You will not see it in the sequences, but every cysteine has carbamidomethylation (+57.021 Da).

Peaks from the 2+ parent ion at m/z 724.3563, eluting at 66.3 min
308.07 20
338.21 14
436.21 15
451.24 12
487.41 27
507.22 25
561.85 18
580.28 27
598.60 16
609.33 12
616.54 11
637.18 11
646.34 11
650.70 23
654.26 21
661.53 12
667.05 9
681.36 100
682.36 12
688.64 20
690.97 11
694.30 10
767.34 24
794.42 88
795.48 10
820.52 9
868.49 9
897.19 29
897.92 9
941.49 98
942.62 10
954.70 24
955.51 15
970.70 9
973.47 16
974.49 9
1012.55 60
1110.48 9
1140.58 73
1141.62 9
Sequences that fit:
  FCQAFITELYR - 99%
Modifications: only the fixed ones
Calculated monoisotopic mass: 1446.6966 Da
Matched intensity: 68%
Bonds covered: 8 of 10
Ions assigned:
308.07 20 b2
338.21 14 y2
436.21 15 b3
451.24 12 y3
487.41 27 ?
507.22 25 b4
561.85 18 ?
580.28 27 y4
598.60 16 ?
609.33 12 ?
616.54 11 ?
637.18 11 b5-NH3
646.34 11 ?
650.70 23 ?
654.26 21 b5
661.53 12 ?
667.05 9 ?
681.36 100 y5
682.36 12 y5 isotope
688.64 20 ?
690.97 11 ?
694.30 10 ?
767.34 24 b6
794.42 88 y6
795.48 10 y6 isotope
820.52 9 ?
868.49 9 b7
897.19 29 ?
897.92 9 ?
941.49 98 y7
942.62 10 y7 isotope
954.70 24 ?
955.51 15 ?
970.70 9 ?
973.47 16 ?
974.49 9 ?
1012.55 60 y8
1110.48 9 b9
1140.58 73 y9
1141.62 9 y9 isotope

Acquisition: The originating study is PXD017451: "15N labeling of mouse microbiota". Stool protein extracted with SDS/urea buffer; day 0 light sample spiked 1:1 into each 15N-labelled sample; in-solution trypsin digestion; LC-MS/MS on LTQ Orbitrap Elite. Digested with trypsin. The spectra come from LTQ Orbitrap Elite, and fragmentation was by CID. The fragment scans are low resolution (about ±0.5 m/z).